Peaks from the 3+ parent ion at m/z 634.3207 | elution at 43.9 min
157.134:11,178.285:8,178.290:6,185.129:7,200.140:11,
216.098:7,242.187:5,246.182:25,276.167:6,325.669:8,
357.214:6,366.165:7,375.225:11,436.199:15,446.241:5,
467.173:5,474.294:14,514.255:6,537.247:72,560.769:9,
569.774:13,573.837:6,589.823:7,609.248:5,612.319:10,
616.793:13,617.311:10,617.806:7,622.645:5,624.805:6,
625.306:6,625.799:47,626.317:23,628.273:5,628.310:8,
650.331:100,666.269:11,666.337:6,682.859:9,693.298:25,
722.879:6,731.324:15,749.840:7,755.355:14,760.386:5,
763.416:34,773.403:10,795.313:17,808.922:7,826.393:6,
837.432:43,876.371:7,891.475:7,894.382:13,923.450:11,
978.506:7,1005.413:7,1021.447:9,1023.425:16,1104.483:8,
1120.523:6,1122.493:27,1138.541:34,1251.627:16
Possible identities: {"LKSENTSYSQIITTC(+57.02)R": "99%"}
Mods: carbamidomethylation on C15
Elemental formula: C79H133N23O29S
Monoisotopic mass: 1899.9360 Da
Precursor error: +2.2 ppm
Matched intensity: 45%
Backbone bonds with an ion: 8 of 15
Protein: HTH-type transcriptional regulator AdiY (adiY, P33234)
Species: Escherichia coli
Measured neutral mass: 1899.940 Da
Peaks accounted for: 650.331 y5, 537.247 y4, 763.416 y6, 1138.541 b10, 626.317 b11²⁺, 1251.627 b11, 436.199 y3, 569.774 b10²⁺, 923.450 b8, 617.311 b11-H2O²⁺, 682.859 b12²⁺, 560.769 b10-H2O²⁺, 325.669 y5²⁺, 978.506 y8, 617.806 b11-NH3²⁺, 216.098 internal NT, 891.475 y7, 1120.523 b10-H2O, 760.386 b7, 242.187 b2, 446.241 y7²⁺

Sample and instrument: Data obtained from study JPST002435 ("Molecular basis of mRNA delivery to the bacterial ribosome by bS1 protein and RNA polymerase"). The sample was taken from Escherichia coli. Sample conditions: fraction: peptide SEC fraction 11. The peptides come from proteins digested with trypsin. Spectra were acquired by HCD fragmentation; the instrument was Orbitrap Fusion Lumos.